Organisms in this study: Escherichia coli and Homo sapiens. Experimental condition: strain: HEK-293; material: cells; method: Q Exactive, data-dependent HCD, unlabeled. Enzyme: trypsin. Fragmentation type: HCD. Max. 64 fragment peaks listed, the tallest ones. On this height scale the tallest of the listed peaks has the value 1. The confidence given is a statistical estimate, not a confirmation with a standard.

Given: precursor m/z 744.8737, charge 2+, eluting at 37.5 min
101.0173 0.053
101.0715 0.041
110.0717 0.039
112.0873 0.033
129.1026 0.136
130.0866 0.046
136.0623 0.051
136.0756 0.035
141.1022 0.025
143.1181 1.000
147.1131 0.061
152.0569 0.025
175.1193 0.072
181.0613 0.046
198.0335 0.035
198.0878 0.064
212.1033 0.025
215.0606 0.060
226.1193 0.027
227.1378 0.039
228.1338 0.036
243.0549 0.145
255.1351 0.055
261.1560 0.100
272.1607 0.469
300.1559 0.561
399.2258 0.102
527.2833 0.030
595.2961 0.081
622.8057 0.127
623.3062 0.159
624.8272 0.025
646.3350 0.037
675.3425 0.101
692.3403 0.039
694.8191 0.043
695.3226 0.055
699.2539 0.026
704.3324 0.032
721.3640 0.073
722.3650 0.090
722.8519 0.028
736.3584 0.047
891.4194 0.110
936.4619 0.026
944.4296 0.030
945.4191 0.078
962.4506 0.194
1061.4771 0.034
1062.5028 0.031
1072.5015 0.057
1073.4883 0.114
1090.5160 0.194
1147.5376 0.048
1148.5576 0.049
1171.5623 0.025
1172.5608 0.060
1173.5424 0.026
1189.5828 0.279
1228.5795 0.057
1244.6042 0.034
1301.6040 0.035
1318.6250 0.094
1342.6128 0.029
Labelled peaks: 147.1131 y1, 261.1560 y2, 675.3425 y5, 891.4194 y7, 962.4506 y8, 1090.5160 y9, 1189.5828 y10, 595.2961 y10^2, 1318.6250 y11, 300.1559 b2, 399.2258 b3, 527.2833 b4, 1228.5795 b10, 129.1026 y1-H2O, 130.0866 y1-NH3, 1072.5015 y9-H2O, 1073.4883 y9-NH3, 1171.5623 y10-H2O, 1172.5608 y10-NH3, 1301.6040 y11-NH3, 143.1181 a1, 272.1607 a2, 736.3584 p-NH3^2, 228.1338 internal-VQ, 101.0715 Q immonium, 112.0873 R-NH3 immonium
Candidate: [Carbamidomethyl]-LEVQATDREENK
Assignment confidence: more likely than not